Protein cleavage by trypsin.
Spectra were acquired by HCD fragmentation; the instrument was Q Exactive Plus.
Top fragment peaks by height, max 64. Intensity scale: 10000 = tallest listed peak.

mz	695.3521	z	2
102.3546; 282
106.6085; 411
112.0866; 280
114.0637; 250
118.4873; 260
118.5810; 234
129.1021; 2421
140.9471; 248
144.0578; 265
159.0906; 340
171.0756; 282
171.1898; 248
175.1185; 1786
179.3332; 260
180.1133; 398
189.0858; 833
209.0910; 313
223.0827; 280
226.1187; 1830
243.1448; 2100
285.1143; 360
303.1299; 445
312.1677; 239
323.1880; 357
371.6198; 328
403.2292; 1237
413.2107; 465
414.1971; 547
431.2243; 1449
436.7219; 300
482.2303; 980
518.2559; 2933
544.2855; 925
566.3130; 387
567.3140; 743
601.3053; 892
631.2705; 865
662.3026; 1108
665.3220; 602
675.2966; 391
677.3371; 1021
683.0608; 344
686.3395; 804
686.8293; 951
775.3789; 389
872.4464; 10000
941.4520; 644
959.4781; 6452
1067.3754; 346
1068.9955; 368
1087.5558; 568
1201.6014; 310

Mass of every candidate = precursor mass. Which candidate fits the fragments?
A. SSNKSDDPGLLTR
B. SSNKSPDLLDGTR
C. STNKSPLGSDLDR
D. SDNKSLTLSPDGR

C, sequence STNKSPLGSDLDR.

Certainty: almost certain
Interpreted peaks: immonium R-NH3 112.09, b2-H2O 171.08, y1 175.12, b2 189.09, int NK 243.14, b3-H2O 285.11, b3 303.13, y3 403.23, b4-H2O 413.21, b4-NH3 414.20, b4 431.22, b9^2 436.72, b5 518.26, y10^2 544.29, y11^2 601.31, y6 662.30, prec-H2O^2 686.34, prec-NH3^2 686.83, b9 872.45, y9-H2O 941.45, y9 959.48, y10 1087.56, y11 1201.60